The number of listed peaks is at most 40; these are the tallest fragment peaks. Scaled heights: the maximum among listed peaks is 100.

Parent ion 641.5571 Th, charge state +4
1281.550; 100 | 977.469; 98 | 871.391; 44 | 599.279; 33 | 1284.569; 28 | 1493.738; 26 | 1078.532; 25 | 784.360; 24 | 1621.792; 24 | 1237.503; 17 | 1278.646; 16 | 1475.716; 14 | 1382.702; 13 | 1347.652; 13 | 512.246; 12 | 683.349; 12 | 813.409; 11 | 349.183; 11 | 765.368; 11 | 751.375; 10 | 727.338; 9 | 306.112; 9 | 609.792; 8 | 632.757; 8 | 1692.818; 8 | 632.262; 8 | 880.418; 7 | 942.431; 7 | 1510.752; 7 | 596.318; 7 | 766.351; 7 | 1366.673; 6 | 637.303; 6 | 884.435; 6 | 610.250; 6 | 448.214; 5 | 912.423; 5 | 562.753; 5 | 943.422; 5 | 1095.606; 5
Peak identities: 871.391 y8 | 599.279 y5 | 1493.738 b13 | 1078.532 b9 | 784.360 y7 | 1621.792 b14 | 1278.646 b11 | 1475.716 b13-H2O | 1347.652 b12-H2O | 512.246 y4 | 683.349 b12^2+ | 813.409 b7 | 349.183 y3 | 727.338 y6 | 1692.818 b15 | 942.431 y9 | 596.318 b10^2+ | 766.351 y7-H2O | 637.303 p-NH3^4+
Candidate: RLLEGEDAH[Carbamidomethyl]LSSQQASGQSYSSR, more likely than not, 70%
Measured neutral mass: 2562.199 Da

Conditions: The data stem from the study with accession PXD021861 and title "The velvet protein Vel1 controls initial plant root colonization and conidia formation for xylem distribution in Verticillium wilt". The sample material stems from Verticillium dahliae JR2. Experimental condition: strain: JR2; material: mycelium; medium: potato dextrose medium; time: 72 h growth; extract: GFP-Trap affinity pull-down. Cleavage enzyme: trypsin. Instrument | Q Exactive HF. Where isotope peaks gave a fragment's charge, it was converted to its singly charged m/z.